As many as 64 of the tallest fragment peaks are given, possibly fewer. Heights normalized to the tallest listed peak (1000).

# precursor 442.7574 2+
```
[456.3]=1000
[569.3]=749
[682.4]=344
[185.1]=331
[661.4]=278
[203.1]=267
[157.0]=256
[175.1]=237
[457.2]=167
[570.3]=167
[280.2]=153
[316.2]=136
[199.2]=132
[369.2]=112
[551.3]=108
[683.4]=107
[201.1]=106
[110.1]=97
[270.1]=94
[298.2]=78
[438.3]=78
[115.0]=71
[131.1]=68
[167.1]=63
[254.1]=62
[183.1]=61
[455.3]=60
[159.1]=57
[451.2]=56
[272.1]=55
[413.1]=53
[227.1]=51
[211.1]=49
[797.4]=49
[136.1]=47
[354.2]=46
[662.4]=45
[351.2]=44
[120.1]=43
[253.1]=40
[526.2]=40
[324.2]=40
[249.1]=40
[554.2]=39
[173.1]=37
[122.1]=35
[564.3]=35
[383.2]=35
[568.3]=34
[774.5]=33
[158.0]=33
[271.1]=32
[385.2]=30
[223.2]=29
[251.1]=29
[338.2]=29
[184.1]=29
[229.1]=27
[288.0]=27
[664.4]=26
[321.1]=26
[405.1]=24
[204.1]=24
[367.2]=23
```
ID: SDLLSAIR[Label:13C(6)15N(4)]
How sure: 0.99
Could also be: none close
Mods: a heavy SILAC label on R8; Chemical formula: C31[13C]6H67N7[15N]4O13; Cleavages seen: 6 of 7; Protein's organism: Homo sapiens
Fragment matches:
* 167.1 = y1-H2O
* 175.1 = a2
* 185.1 = y1
* 203.1 = b2
* 280.2 = y2-H2O
* 288.0 = a3
* 316.2 = b3
* 351.2 = y3-H2O
* 369.2 = y3
* 438.3 = y4-H2O
* 456.3 = y4
* 457.2 = y4 M+1
* 551.3 = y5-H2O
* 569.3 = y5
* 570.3 = y5 M+1
* 664.4 = y6-H2O
* 682.4 = y6
* 683.4 = y6 M+1
* 797.4 = y7

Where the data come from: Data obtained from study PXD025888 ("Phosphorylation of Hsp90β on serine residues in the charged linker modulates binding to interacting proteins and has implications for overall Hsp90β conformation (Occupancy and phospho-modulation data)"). The sample was prepared from Homo sapiens. The instrument used was Orbitrap Fusion. Fragments were measured at unit resolution, so match them within 0.5 m/z.